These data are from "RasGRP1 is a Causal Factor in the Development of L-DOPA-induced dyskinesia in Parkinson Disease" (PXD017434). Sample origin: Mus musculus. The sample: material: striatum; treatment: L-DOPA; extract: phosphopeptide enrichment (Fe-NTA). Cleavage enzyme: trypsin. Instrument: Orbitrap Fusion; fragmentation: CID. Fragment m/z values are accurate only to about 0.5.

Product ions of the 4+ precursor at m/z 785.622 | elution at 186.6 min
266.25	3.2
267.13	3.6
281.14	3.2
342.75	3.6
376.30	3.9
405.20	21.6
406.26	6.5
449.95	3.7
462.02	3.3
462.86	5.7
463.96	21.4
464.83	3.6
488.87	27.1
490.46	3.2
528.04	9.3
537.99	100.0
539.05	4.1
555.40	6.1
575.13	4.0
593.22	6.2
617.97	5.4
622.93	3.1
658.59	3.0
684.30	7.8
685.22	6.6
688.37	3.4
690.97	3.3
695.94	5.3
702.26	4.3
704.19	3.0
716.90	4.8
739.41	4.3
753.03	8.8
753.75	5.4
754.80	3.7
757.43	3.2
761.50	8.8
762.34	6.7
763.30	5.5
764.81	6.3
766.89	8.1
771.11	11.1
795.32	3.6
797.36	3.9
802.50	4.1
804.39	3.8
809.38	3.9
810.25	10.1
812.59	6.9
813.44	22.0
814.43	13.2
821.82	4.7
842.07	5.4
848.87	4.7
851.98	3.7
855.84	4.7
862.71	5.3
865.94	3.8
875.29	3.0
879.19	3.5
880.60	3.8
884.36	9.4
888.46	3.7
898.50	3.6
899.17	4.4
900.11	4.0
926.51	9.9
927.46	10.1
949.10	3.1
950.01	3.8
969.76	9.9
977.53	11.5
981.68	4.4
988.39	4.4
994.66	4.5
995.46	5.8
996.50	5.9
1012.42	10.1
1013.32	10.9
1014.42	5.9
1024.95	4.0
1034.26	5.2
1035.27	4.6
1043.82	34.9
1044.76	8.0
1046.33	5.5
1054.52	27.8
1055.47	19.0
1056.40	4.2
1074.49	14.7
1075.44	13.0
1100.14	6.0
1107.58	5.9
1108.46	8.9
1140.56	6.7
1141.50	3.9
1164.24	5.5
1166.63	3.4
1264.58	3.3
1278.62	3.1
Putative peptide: [TMT6plex]-DPLEEIQPLNDLDESQPPAPGS[Phospho]PESR
Reliability: likely
Competing matches: [TMT6plex]-DPLEEIQPLNDLDESQPPAPGSPES[Phospho]R, long shot
The fragments leave the site open.
Organism: Mus musculus
Peak identities (first sequence): y7 at 809.38, y7 2+ at 405.20, y9 at 977.53, y10 at 1074.49, y10 2+ at 537.99, y19 2+ at 1043.82, y20 2+ at 1107.58, b3 at 555.40, b4 at 684.30, b5 at 813.44, b6 at 926.51, b6 2+ at 463.96, b7 at 1054.52, b7 2+ at 528.04, b15 2+ at 969.76, y10-H3PO4 2+ at 488.87, precursor-H3PO4 4+ at 761.50, b5 M+1 at 814.43, b7 M+1 at 1055.47